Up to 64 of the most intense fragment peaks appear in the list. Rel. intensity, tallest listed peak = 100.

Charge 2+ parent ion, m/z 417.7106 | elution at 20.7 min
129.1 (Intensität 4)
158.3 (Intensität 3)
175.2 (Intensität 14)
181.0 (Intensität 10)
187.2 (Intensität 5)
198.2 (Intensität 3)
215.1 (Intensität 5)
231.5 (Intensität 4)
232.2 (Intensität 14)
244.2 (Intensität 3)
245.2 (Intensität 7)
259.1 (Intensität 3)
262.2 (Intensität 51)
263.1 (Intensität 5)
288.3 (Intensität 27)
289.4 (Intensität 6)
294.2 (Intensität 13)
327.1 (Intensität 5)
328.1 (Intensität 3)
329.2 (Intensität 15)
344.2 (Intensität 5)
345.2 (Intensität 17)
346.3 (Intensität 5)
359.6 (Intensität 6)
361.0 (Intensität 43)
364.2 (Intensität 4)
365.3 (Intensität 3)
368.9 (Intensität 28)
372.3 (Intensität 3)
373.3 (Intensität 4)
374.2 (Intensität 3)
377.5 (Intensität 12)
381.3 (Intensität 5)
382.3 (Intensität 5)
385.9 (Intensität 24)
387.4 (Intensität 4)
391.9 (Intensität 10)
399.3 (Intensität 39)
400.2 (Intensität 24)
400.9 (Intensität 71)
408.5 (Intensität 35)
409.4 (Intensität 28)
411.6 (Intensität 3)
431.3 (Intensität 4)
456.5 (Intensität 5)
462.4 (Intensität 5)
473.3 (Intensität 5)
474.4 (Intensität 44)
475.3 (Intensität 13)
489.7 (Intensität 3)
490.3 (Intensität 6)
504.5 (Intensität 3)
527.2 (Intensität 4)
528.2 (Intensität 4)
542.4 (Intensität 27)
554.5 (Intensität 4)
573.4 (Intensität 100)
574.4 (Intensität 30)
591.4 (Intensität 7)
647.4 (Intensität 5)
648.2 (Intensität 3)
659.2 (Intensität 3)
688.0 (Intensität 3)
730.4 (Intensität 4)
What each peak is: [(175.2, "y1 +R"), (232.2, "y2 +G"), (345.2, "y3 +L"), (474.4, "y4 +E"), (573.4, "y5 +V"), (361.0, "y6++ +M(ox)"), (262.2, "b2 +NM(ox)"), (490.3, "b4 +VE"), (158.3, "y1-NH3"), (244.2, "b2-H2O"), (245.2, "b2-NH3"), (344.2, "b3-NH3"), (473.3, "b4-NH3"), (408.5, "precursor-H2O++"), (475.3, "y4 isotope"), (574.4, "y5 isotope")]
Interpretation: NM(ox)VELGR (prob. 99%)
Mods: oxidation on M2 | Chemical formula: C33H59N11O12S | Precursor error: +0.1 ppm | Matched intensity: 45% | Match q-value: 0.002

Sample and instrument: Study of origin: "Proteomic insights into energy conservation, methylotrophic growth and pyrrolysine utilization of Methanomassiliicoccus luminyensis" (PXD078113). The sample analysed here came from Methanomassiliicoccus luminyensis B10. Recorded for this sample: strain: B10 (DSM 25720); material: cell pellet; medium: Mpt1 medium with 16.7 mM trimethylamine; setting: anoxic batch culture, H2/CO2 80:20, 37 °C, dark; time: early exponential growth phase; extract: whole-cell protein, SDS-PAGE in-gel digest. The protease used was trypsin. Spectra were acquired by CID fragmentation; the instrument was LTQ Orbitrap. Expect fragment mass errors of up to 0.5 m/z.